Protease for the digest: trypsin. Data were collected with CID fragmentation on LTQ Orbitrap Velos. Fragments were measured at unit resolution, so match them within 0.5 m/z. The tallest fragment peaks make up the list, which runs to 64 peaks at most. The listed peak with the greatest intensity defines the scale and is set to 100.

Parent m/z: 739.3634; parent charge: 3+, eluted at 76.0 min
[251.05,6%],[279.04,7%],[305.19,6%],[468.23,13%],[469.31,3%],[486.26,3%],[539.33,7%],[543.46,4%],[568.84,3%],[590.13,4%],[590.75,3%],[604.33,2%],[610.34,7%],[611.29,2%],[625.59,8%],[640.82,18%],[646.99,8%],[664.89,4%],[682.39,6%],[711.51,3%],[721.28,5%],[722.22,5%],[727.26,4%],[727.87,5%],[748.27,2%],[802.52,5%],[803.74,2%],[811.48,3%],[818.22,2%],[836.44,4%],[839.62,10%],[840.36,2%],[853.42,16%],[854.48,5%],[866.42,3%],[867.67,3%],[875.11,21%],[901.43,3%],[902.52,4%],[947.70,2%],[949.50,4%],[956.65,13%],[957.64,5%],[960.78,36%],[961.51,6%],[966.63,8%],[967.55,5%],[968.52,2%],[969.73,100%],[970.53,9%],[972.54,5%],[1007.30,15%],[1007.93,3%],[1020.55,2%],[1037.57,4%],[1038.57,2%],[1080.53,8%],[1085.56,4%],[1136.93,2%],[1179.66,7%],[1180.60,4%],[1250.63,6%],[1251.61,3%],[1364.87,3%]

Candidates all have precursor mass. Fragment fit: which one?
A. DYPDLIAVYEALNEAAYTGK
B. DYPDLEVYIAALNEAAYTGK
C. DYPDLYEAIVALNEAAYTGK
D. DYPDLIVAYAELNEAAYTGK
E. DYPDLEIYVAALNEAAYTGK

C fits best.

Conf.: confident
Identified fragments: 305.19 [y3 +TGK] | 468.23 [y4 +Y] | 539.33 [y5 +A] | 610.34 [y6 +A] | 853.42 [y8 +NE] | 966.63 [y9 +L] | 1037.57 [y10 +A] | 568.84 [y11++ +V] | 625.59 [y12++ +I] | 969.73 [y18++] | 279.04 [b2 +DY] | 604.33 [b5 +PDL] | 1080.53 [b9] | 1179.66 [b10 +V] | 1250.63 [b11 +A] | 682.39 [b12++ +L] | 839.62 [b15++ +NEA] | 875.11 [b16++ +A] | 956.65 [b17++ +Y] | 1007.30 [b18++ +T] | 836.44 [y8-NH3] | 1020.55 [y10-NH3] | 960.78 [y18-H2O++] | 251.05 [a2] | 469.31 [y4 isotope] | 611.29 [y6 isotope] | 1038.57 [y10 isotope] | 1180.60 [b10 isotope] | 1251.61 [b11 isotope]